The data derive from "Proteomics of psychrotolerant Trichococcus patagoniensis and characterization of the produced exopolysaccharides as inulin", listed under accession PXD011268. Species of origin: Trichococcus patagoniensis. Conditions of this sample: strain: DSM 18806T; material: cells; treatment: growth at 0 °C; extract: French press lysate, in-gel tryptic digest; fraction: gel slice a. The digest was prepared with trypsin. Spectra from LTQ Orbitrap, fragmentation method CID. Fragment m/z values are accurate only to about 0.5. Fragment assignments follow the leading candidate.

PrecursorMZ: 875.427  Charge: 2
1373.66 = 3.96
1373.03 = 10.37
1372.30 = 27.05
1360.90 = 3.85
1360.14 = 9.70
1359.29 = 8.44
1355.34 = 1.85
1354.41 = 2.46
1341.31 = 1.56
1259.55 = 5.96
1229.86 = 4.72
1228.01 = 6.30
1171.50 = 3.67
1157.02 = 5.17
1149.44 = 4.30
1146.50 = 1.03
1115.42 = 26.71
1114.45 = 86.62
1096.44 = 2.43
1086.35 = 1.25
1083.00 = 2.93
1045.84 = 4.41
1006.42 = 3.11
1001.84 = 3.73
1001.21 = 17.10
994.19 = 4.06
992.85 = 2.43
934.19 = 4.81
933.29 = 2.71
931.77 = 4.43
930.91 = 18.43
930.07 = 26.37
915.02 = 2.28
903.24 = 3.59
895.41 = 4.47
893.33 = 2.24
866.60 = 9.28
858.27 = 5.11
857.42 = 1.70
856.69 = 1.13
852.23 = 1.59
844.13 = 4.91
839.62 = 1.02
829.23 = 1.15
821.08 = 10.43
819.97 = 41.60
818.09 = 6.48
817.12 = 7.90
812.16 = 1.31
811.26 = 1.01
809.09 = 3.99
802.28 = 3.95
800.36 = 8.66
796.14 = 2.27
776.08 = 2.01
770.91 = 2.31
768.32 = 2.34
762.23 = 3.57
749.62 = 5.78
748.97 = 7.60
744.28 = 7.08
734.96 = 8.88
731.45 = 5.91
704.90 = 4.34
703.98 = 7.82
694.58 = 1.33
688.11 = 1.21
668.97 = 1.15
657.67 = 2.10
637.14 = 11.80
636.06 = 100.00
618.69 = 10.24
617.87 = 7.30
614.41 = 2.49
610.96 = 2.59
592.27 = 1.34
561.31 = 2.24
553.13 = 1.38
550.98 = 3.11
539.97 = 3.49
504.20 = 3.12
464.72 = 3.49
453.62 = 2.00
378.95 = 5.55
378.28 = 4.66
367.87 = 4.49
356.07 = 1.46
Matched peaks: [(464.72, "y4"), (636.06, "y7 +GGG"), (748.97, "y8 +I"), (819.97, "y9 +A"), (1359.29, "y14"), (703.98, "b6"), (817.12, "b7 +I"), (930.07, "b8 +I"), (1001.21, "b9 +A"), (1114.45, "b10 +I"), (1171.50, "b11 +G"), (1372.30, "b14 +GGS"), (617.87, "y7-H2O"), (1096.44, "b10-H2O"), (1354.41, "b14-H2O"), (734.96, "b15²⁺ or y15-H2O²⁺"), (637.14, "y7+i"), (704.90, "b6+i"), (821.08, "y9+i"), (930.91, "b8+i"), (1115.42, "b10+i")]
Matches:
* DFKPDTIIAIGGGSPM(ox)D (almost certain)
Formula: C76H120N18O27S; Calculated mass: 1748.8291 Da; Explained intensity: 64%; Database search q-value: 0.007; Source protein: Aldehyde-alcohol dehydrogenase (C8U37_1337, A0A2T5I843); Position in protein: 543-559; Precursor neutral mass: 1748.839 Da; Specificity: one end was not made by the enzyme